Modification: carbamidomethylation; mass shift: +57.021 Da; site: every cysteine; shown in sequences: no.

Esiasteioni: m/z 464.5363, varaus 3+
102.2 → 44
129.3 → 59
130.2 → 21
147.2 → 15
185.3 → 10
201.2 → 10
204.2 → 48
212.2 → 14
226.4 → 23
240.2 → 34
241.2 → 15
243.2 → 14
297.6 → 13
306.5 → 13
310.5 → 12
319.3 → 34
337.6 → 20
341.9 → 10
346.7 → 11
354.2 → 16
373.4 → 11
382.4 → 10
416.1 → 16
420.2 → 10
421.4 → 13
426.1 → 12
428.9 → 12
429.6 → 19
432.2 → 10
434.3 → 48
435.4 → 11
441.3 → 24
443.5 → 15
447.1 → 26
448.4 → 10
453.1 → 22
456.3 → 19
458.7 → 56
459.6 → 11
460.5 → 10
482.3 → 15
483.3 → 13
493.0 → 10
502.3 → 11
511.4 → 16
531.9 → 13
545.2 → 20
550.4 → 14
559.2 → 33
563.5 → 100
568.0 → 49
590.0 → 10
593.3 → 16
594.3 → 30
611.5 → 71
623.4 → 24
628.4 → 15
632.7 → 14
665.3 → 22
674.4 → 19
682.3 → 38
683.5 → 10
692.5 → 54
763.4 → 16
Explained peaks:
147.2  y1 +K
204.2  y2 +G
319.3  y3 +D
434.3  y4 +D
563.5  y5 +E
692.5  y6 +E
346.7  y6++
763.4  y7 +A
382.4  y7++
447.1  y8++ +E
568.0  y10++ +NK
129.3  y1-H2O
240.2  b2-H2O
354.2  b3-H2O
482.3  b4-H2O
102.2  a1
458.7  prec-H2O+++
435.4  y4 isotope
Possible sequences:
* EQNKEAEEDDGK (prob. 0.99)
PTMs: none; Calculated monoisotopic mass: 1390.5848 Da; Error: +1.6 ppm; Matched intensity: 45%; Protein's organism: Mus musculus; Neutral mass: 1390.587 Da; Order taken from the database: E1-Q2, N3-K4

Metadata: The origin of the sample is Mus musculus. Experimental condition: material: retina; genotype: RhoP23H/WT heterozygous; health: retinitis pigmentosa model (autosomal dominant). Proteolysis was carried out with trypsin. The measurements used Orbitrap Fusion Lumos as the mass spectrometer and HCD for fragmentation. Expect fragment mass errors of up to 0.5 m/z.